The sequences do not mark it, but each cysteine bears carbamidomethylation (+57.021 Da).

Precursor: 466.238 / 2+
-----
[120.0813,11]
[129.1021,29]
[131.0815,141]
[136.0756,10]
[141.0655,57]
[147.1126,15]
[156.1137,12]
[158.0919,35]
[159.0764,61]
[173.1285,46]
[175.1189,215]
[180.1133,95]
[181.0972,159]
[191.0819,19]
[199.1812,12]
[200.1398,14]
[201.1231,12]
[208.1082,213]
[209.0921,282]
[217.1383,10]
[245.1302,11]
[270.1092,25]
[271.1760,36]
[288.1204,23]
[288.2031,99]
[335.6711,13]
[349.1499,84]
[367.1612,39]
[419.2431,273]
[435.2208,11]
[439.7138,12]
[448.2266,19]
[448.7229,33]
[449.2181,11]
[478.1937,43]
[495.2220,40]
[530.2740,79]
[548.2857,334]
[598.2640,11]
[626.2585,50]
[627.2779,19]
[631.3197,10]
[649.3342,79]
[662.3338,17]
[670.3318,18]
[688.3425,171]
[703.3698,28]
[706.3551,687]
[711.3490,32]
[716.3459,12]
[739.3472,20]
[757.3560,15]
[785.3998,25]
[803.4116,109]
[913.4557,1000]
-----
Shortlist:
1) QPGTEMLR - high, 99%
Explained intensity: 64%
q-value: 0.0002
From protein: Laminin subunit alpha-5 (LAMA5, O15230)
Measured neutral mass: 930.461 Da
Fragment assignments: 175.1189 y1 +R; 288.2031 y2 +L; 419.2431 y3 +M; 548.2857 y4 +E; 649.3342 y5 +T; 706.3551 y6 +G; 803.4116 y7 +P; 757.3560 b7; 158.0919 y1-NH3; 271.1760 y2-NH3; 530.2740 y4-H2O; 631.3197 y5-H2O; 688.3425 y6-H2O; 785.3998 y7-H2O; 208.1082 b2-H2O; 209.0921 b2-NH3; 367.1612 b4-NH3; 495.2220 b5-H2O; 626.2585 b6-H2O; 739.3472 b7-H2O; 131.0815 int. GT-CO; 141.0655 int. GT-H2O; 159.0764 int. GT; 217.1383 int. ML-CO; 245.1302 int. ML; 270.1092 int. GTE-H2O; 288.1204 int. GTE

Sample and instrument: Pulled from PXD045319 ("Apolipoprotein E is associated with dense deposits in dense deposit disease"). Sampled organism(s): Homo sapiens. Conditions of this sample: material: laser-microdissected glomeruli (FFPE kidney biopsy). Cleaved with trypsin.